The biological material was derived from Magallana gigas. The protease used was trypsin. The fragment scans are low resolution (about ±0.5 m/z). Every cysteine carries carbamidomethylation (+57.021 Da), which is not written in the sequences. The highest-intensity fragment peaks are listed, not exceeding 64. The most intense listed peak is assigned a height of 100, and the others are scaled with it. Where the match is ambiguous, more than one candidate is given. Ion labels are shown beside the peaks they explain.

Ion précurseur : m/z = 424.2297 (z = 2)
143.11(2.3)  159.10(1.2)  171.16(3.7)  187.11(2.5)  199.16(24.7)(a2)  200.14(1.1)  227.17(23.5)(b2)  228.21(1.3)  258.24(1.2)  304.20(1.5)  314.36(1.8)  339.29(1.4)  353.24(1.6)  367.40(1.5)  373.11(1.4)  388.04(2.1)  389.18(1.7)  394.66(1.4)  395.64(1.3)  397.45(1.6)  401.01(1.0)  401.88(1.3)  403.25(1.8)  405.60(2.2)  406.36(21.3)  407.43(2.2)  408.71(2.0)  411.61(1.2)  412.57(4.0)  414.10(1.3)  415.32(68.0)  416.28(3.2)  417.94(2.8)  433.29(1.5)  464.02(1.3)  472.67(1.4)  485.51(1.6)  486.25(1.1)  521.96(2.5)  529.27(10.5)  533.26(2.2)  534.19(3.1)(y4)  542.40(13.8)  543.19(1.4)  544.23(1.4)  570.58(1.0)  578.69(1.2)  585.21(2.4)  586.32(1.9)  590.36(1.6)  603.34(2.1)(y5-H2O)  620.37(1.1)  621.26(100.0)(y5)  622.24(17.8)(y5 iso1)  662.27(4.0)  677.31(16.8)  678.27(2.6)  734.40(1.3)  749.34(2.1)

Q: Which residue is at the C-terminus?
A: The residue is arginine (R).

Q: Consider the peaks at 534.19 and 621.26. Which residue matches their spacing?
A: A difference of 87.07 is observed; it matches serine (S), residue mass 87.03.

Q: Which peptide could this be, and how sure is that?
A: {"LISTEER": "very strong, 99%"}

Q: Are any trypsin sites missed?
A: None.

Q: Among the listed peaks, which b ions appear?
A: b2.

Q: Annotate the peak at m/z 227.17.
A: At m/z 227.17: b2, corresponding to the first 2 residues (LI), charge 1+.

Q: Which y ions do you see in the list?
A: y4 and y5.